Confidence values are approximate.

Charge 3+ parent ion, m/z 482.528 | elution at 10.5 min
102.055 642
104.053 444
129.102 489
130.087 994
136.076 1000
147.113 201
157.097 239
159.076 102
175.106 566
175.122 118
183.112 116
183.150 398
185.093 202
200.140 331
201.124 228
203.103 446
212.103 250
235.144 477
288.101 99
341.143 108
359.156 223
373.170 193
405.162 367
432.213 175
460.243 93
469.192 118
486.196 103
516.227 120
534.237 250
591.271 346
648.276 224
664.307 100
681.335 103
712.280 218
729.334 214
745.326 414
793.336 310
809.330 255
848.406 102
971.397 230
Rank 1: TTSSMEPNEM[+15.9949]M[+15.9949]R (high, 90%)
Modified residues: oxidation on M10 and oxidation on M11
Intensity explained: 37%
Backbone bonds with an ion: 5 of 11
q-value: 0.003
Organism: Homo sapiens
Observed mass: 1444.562 Da
Order not shown by the fragments: S3-E6, N8-E9
Fragment annotation:
mz,ion
102.06,Imm-E
104.05,Imm-M
175.11,a2
175.12,y1
185.09,b2-H2O
203.10,b2
359.16,b4-H2O
373.17,y6-CH4SO++
405.16,y6++
469.19,y3
534.24,y4-CH4SO
648.28,y5-CH4SO
712.28,y5
809.33,y6

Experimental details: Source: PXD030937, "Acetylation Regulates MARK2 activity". Sample source (organism): Homo sapiens. Conditions of this sample: strain: 293A; material: immunopurified MARK2 gel band from transfected cells; genotype: MARK2-K82R (kinase inactive) overexpression. Protease for the digest: trypsin. MS/MS on Q Exactive HF, fragmentation by HCD.